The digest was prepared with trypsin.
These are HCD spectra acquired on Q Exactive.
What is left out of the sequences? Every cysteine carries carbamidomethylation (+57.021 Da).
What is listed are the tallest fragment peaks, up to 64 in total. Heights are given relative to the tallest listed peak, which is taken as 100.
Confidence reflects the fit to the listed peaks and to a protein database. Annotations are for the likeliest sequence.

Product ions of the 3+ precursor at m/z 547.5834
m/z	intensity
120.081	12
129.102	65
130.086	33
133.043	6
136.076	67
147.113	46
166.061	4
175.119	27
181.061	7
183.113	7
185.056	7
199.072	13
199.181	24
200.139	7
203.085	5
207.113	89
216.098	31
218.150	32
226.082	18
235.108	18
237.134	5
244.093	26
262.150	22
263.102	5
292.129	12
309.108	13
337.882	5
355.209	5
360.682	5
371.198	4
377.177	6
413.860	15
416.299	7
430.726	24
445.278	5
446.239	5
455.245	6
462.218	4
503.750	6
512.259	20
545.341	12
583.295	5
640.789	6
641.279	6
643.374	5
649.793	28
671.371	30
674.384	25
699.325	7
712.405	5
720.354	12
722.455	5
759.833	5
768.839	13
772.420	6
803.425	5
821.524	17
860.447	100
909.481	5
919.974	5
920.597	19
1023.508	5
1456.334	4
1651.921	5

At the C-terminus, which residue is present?
Lysine (K)

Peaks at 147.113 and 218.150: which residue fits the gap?
Taking the difference yields 71.037, in agreement with alanine (A), residue mass 71.037.

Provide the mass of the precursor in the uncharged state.
The value is 1639.728 Da, the product of (m/z − 1.00728) and 3.

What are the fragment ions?
y1 +K = 147.11; y2 +A = 218.15; y4 +NL = 445.28; y6 +PE = 671.37; y7 +T = 772.42; y8 +H = 909.48; y8++ = 455.25; y11++ +CND = 649.79; y12++ +V = 699.33; b2 +NE = 244.09; y1-H2O = 129.10; y1-NH3 = 130.09; y2-H2O = 200.14; y8-H2O++ = 446.24; y9-H2O++ = 503.75; y11-H2O++ = 640.79; y11-NH3++ = 641.28; b2-H2O = 226.08; a2 = 216.10; imm. C(cam) = 133.04

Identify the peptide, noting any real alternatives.
NEVCNDHTPENLAK [99%]
Probably co-isolated: LIERPIVVHNNHAK, 3+, precursor 547.32. Ions: y3 = 355.21; y5 = 583.30; y6 = 720.35; b6 = 722.46; b7 = 821.52; b8 = 920.60